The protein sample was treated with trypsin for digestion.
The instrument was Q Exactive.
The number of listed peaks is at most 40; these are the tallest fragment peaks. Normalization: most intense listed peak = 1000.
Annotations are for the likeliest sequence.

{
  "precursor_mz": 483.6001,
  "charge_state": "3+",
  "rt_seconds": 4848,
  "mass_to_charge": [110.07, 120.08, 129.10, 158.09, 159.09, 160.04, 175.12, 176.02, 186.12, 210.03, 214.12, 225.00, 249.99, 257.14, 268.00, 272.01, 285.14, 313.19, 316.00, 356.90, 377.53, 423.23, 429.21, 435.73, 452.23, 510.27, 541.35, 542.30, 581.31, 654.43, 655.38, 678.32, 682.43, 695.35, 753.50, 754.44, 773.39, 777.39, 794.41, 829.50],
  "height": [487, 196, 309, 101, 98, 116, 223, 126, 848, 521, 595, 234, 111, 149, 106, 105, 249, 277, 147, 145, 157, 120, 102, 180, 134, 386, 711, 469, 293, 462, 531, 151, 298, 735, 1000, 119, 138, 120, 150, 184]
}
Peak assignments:
y6	695.35
b6	655.38
b5	542.30
y4	510.27
y5	581.31
y1	175.12
Imm-F	120.08
y6-NH3	678.32
y7	794.41
y3	423.23
y7-NH3	777.39
b7	754.44
b4	429.21
y1-NH3	158.09
Best match: KQGDILVNASTFR [0.99]
Modified residues: none
Theoretical neutral mass: 1447.7783 Da
Cleavages seen: 8 of 12
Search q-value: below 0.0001
Measured neutral mass: 1447.778 Da
Probably mixed in: NVVLPIVGR (2+), giving b2 214.12, b3 313.19, y5 541.35, y6 654.43, y7 753.50